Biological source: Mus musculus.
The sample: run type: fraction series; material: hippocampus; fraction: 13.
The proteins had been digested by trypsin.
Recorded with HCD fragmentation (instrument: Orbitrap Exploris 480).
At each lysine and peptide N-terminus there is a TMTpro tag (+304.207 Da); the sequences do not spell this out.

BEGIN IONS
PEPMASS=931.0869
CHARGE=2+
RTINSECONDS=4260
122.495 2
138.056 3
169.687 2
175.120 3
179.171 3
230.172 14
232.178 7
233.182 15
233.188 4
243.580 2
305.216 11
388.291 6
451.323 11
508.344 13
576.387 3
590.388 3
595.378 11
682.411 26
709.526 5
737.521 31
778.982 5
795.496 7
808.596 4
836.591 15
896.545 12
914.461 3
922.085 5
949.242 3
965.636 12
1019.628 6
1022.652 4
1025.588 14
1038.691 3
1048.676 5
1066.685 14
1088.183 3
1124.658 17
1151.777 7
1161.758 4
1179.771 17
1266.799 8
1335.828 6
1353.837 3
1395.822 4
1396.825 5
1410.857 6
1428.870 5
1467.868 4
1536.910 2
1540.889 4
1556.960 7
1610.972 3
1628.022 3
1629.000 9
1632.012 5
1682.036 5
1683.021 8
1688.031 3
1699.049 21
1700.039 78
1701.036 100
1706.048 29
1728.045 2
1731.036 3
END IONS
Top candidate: KVETISSGK, probability 99%
Mods: only the fixed ones
Molecular formula: C64[13C]21H148N14[15N]6O24
Explained intensity: 41%
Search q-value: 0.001
Source protein: G protein-regulated inducer of neurite outgrowth 1 (Gprin1, Q3UNH4)
Protein positions: 193-201
Observed mass: 1860.159 Da
Residues the ladder does not order: none
Annotation:
ion	m/z
y1 +K	451.32
y2 +G	508.34
y3 +S	595.38
y4 +S	682.41
y5 +I	795.50
y6 +T	896.55
y7 +E	1025.59
y8 +V	1124.66
b1 +K	737.52
b2 +V	836.59
b3 +E	965.64
b4 +T	1066.69
b5 +I	1179.77
b5^2	590.39
b6 +S	1266.80
b7 +S	1353.84
b8 +G	1410.86
b4-H2O	1048.68
b5-H2O	1161.76
b7-H2O	1335.83
a1	709.53
a2	808.60
a4	1038.69
a5	1151.78
precursor-H2O^2	922.09
whole tag	305.22